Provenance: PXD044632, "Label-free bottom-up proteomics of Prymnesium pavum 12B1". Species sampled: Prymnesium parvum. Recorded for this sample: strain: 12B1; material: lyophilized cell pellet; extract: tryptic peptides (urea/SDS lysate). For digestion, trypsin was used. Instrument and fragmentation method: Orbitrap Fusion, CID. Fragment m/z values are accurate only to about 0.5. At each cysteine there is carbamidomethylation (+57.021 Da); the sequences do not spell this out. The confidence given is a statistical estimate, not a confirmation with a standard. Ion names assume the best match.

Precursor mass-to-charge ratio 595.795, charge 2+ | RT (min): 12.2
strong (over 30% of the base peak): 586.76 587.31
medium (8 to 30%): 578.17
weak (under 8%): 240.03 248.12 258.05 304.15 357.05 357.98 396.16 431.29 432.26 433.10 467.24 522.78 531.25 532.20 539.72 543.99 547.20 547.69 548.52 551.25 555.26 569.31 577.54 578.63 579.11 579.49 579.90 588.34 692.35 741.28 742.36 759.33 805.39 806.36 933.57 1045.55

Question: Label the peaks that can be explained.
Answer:
248.12 → y2
432.26 → y4
433.10 → y4 iso1
467.24 → y8^2+
531.25 → y9^2+
547.20 → y5
586.76 → precursor-H2O^2+
741.28 → b6-H2O
759.33 → b6
805.39 → y7

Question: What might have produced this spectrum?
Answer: EQKEEDAITK
Confidence: confident

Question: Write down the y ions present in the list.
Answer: y2, y4, y5, y7, y8 and y9.

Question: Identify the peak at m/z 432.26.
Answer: For m/z 432.26, the assignment is y4: the last 4 residues (AITK), charge 1+.

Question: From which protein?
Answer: Uncharacterized protein (AB1Y20_019981, A0AB34JTT7), residues 30 to 39.